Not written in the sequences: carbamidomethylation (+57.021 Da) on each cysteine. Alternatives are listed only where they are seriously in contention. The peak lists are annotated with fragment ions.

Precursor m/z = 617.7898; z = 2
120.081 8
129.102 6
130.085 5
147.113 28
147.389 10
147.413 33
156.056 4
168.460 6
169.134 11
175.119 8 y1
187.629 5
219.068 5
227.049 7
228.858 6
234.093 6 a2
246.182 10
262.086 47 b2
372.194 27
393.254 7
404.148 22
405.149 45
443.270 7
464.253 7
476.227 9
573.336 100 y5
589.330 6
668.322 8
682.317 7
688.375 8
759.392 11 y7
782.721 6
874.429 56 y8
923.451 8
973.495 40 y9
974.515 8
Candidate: TCVDADPTLSR (prob. 99%)
Modified residues: only the fixed ones
Monoisotopic mass: 1233.5660 Da
Error: -0.7 ppm
Explained intensity: 46%
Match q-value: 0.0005
Protein's organism: Trichoplusia ni

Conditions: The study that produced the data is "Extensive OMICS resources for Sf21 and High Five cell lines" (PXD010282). The study's record names Spodoptera frugiperda and Trichoplusia ni. Conditions of this sample: strain: High Five; material: cells; extract: tryptic peptides, high pH reversed-phase prefractionated; method: MaxQuant Andromeda peak list, HCD FTMS. Cleaved with trypsin. The peak lists were processed by MaxQuant, which moves fragments of known charge to their 1+ m/z.